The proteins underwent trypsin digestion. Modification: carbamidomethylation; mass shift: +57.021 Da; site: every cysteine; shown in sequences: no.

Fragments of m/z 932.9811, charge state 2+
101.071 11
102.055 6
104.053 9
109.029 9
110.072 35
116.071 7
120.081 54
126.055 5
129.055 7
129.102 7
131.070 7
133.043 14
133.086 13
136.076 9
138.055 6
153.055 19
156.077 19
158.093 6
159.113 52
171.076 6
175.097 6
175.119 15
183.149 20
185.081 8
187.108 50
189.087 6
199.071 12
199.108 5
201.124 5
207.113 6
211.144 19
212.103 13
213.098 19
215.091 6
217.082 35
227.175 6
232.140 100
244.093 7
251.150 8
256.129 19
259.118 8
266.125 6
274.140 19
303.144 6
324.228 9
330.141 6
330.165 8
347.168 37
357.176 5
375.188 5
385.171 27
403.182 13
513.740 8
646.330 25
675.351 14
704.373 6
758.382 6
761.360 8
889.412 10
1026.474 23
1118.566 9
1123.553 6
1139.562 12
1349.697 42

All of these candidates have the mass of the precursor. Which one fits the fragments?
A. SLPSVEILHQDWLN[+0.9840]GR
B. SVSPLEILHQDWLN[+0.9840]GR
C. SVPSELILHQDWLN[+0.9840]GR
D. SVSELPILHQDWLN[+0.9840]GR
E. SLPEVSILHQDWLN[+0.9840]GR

Option D: SVSELPILHQDWLN[+0.9840]GR.

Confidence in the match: 0.99
Peak assignments: 101.07 (Imm-Q); 102.06 (Imm-E); 110.07 (Imm-H); 158.09 (y1-17); 159.11 (a2); 175.12 (y1); 183.15 (int LP-28); 187.11 (b2); 189.09 (int SE-28); 199.07 (int SE-18); 211.14 (int LP); 217.08 (int SE); 227.18 (int IL); 232.14 (y2); 244.09 (int QD); 251.15 (int LH); 256.13 (b3-18); 266.13 (int HQ); 274.14 (b3); 324.23 (int LPI); 330.14 (y3-17); 330.17 (int SEL); 347.17 (y3); 375.19 (a4); 385.17 (b4-18); 403.18 (b4); 513.74 (y8^2); 646.33 (y5); 675.35 (y11^2); 704.37 (int PILHQD); 761.36 (y6); 889.41 (y7); 1026.47 (y8); 1139.56 (y9); 1349.70 (y11)